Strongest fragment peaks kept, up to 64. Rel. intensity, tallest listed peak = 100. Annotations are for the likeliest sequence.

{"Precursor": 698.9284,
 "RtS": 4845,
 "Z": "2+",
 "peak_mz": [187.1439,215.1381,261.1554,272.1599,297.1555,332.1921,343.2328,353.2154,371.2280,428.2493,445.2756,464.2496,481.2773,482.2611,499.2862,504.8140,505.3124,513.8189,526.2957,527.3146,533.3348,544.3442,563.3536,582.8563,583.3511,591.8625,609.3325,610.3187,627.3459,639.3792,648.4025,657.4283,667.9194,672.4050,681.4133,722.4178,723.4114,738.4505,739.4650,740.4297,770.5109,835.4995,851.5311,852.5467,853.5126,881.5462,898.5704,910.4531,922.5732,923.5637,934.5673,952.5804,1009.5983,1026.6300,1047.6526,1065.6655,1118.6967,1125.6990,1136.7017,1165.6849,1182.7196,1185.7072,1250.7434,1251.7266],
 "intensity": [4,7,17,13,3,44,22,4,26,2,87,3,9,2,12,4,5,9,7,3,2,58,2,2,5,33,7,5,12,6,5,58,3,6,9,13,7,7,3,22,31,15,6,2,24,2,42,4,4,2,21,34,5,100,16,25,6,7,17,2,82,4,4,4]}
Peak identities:
m/z 187.1439: a(2)
m/z 215.1381: b(2)
m/z 261.1554: y(2)
m/z 272.1599: b(3)
m/z 332.1921: y(3)
m/z 343.2328: a(4)
m/z 353.2154: b(4)-18
m/z 371.2280: b(4)
m/z 428.2493: y(4)-17
m/z 445.2756: y(4)
m/z 481.2773: b(5)-18
m/z 482.2611: b(5)-17
m/z 499.2862: b(5)
m/z 513.8189: y(9)^2+
m/z 527.3146: y(5)-17
m/z 544.3442: y(5)
m/z 563.3536: y(10)^2+
m/z 583.3511: y(11)-17^2+
m/z 591.8625: y(11)^2+
m/z 609.3325: b(6)-18
m/z 610.3187: b(6)-17
m/z 627.3459: b(6)
m/z 648.4025: y(12)^2+
m/z 657.4283: y(6)
m/z 722.4178: b(7)-18
m/z 740.4297: b(7)
m/z 770.5109: y(7)
m/z 835.4995: b(8)-18
m/z 853.5126: b(8)
m/z 881.5462: y(8)-17
m/z 898.5704: y(8)
m/z 934.5673: b(9)-18
m/z 952.5804: b(9)
m/z 1009.5983: y(9)-17
m/z 1026.6300: y(9)
m/z 1047.6526: b(10)-18
m/z 1065.6655: b(10)
m/z 1118.6967: b(11)-18
m/z 1125.6990: y(10)
m/z 1136.7017: b(11)
m/z 1165.6849: y(11)-17
m/z 1182.7196: y(11)
m/z 1250.7434: b(12)
Candidates: {"TLGVQQIIVLANK": "confident"}
Calculated mass: 1395.8449 Da
Precursor error: -1.9 ppm
Backbone bonds with an ion: 12 of 12
Order not shown by the fragments: none

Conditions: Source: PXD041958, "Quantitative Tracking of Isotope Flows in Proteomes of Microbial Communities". The study develops a proteomic stable isotope probing method that identifies and quantifies 15N incorporation into thousands of proteins from microbial community samples. It was validated with acid mine drainage biofilm standards of known 15N enrichment and then used to follow 15N flow from established into regrowing biofilms over time. These runs are repeat injections of one dynamic SIP sample at the first time point. Recorded for this sample: organism: acid mine drainage microbial community; material: biofilm; time: time point 0; setting: laboratory bioreactor, 40 °C, aerobic. Digested with trypsin. Spectra were acquired by CID fragmentation; the instrument was LTQ Orbitrap Velos.